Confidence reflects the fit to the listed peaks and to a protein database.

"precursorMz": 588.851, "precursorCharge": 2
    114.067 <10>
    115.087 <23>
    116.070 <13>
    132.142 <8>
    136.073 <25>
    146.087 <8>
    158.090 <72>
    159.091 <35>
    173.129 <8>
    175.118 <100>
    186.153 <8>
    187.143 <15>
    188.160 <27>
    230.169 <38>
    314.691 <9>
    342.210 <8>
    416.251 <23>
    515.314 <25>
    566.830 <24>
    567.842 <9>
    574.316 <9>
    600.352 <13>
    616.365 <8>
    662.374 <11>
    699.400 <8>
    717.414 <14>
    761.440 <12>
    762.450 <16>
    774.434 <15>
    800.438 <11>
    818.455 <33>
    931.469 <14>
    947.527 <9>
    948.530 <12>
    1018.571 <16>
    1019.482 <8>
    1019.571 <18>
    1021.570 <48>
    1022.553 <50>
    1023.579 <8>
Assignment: [+229.1629]-WVTTTIAR - 0.99
Calculated mass: 1175.6865 Da | Bond coverage: 6 of 7 | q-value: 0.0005 | Observed mass: 1175.687 Da | Residues the ladder does not order: I6-A7
Peak identities: y(1) = 175.12, y(6) = 662.37, y(7) = 761.44, b(1) = 416.25, b(2) = 515.31, b(3) = 616.37, b(4) = 717.41, b(5) = 818.46, y(1)-17 = 158.09, y(3)-17 = 342.21, b(4)-18 = 699.40, b(5)-18 = 800.44, Imm-W = 159.09, intact tag = 230.17

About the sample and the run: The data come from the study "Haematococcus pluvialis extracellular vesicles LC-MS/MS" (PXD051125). Cleavage enzyme: trypsin.